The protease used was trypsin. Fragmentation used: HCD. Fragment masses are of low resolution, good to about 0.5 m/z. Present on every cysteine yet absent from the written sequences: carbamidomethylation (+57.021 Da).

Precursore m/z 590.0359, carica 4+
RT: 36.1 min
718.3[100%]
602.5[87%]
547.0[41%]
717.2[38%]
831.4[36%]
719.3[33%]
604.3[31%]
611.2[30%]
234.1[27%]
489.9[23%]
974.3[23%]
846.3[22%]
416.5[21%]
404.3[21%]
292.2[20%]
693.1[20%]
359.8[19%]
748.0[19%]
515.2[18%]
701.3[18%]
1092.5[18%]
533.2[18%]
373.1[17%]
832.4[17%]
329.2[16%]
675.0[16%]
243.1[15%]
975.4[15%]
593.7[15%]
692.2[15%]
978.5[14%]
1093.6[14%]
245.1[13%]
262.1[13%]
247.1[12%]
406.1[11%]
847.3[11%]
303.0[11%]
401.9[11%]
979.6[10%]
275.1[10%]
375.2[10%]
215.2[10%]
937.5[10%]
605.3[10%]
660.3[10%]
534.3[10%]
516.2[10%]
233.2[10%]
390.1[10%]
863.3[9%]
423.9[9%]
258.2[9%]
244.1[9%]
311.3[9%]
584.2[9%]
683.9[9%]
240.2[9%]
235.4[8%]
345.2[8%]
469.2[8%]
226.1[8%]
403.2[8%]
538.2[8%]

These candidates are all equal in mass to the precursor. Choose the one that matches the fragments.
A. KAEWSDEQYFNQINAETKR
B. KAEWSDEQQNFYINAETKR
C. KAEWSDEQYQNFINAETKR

C

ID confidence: very strong, 99%
Fragment annotation:
258.2 → b4 2+
329.2 → b3
404.3 → y3
423.9 → b7 2+
489.9 → y8 2+
515.2 → b4 or y4-H2O
533.2 → y4
547.0 → y9 2+
584.2 → b5-H2O
604.3 → y5
605.3 → y5 isotope
611.2 → y10 2+
692.2 → y11 2+
701.3 → y6-NH3
717.2 → b6
718.3 → y6
719.3 → y6 isotope
831.4 → y7
832.4 → y7 isotope
846.3 → b7
847.3 → b7 isotope
974.3 → b8
975.4 → b8 isotope
978.5 → y8
979.6 → y8 isotope
1092.5 → y9
1093.6 → y9 isotope